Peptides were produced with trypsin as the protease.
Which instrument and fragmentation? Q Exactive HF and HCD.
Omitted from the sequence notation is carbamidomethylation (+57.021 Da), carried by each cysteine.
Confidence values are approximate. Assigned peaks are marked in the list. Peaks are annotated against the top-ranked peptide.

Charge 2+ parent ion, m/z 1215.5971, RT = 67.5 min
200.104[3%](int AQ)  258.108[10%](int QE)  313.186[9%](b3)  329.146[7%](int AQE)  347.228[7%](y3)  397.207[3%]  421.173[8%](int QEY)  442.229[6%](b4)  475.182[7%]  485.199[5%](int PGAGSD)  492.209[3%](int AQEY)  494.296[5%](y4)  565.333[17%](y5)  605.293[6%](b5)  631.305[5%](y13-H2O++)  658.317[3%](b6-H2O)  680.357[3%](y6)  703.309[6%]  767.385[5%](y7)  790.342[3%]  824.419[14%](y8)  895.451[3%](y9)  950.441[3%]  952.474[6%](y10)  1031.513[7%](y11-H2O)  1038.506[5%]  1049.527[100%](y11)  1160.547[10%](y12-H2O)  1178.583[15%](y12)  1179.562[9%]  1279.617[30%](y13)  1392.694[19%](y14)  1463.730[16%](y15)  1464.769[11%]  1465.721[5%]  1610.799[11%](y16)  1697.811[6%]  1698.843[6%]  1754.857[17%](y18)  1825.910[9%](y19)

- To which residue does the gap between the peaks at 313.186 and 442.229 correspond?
  The step is 129.043; glutamate (E) has residue mass 129.043 and matches it.

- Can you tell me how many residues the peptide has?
  Its length is 24 residues.

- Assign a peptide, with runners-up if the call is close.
  LAQEYAGSFALTEPGAGSDAFSLK 0.99

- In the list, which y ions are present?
  y3, y4, y5, y6, y7, y8, y9, y10, y11, y12, y13, y14, y15, y16, y18 and y19.

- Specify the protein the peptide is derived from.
  Short/branched chain specific acyl-CoA dehydrogenase, mitochondrial (CG3902, Q95U46), residues 146 to 169; it is shared, with other genes numbering 1.